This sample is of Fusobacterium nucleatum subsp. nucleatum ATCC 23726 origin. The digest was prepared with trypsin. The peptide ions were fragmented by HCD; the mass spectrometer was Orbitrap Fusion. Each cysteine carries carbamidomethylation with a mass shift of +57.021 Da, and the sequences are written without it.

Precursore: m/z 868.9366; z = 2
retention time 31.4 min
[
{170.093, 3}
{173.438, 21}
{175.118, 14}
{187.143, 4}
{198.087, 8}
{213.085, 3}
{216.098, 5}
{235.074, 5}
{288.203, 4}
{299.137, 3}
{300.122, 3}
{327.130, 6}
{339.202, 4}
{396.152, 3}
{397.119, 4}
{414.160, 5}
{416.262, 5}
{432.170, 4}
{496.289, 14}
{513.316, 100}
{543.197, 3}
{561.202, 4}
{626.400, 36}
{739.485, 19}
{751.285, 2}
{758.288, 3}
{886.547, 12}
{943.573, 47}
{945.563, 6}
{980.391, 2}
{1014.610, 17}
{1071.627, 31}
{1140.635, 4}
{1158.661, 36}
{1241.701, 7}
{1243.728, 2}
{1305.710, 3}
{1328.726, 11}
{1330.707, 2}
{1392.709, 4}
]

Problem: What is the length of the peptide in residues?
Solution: Number of residues: 18.

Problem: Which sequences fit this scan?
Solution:
* GGTESM[Oxidation]SGAGFILPGAIR	99%

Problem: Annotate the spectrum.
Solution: 175.118 (y1); 198.087 (b3-H2O); 216.098 (b3); 235.074 (internal SM[Oxidation]); 288.203 (y2); 327.130 (b4-H2O); 339.202 (internal LPGA); 414.160 (b5-H2O); 416.262 (y4); 432.170 (b5); 496.289 (y5-NH3); 513.316 (y5); 561.202 (b6-H2O); 626.400 (y6); 739.485 (y7); 886.547 (y8); 943.573 (y9); 980.391 (b11-H2O); 1014.610 (y10); 1071.627 (y11); 1140.635 (y12-H2O); 1158.661 (y12); 1241.701 (y13-CH4SO); 1305.710 (y13); 1328.726 (y14-CH4SO); 1392.709 (y14)

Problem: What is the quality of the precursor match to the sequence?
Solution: The theoretical value, m/z 868.9354, yields a relative error of +1.3 ppm.

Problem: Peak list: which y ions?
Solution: y1, y2, y4, y5, y6, y7, y8, y9, y10, y11, y12, y13 and y14.

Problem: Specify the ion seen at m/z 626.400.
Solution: m/z 626.400 = y6; the last 6 residues (LPGAIR), charge 1+.

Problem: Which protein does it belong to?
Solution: Acetyl-CoA C-acetyltransferase (atoB, D5RE94), residues 113 to 130.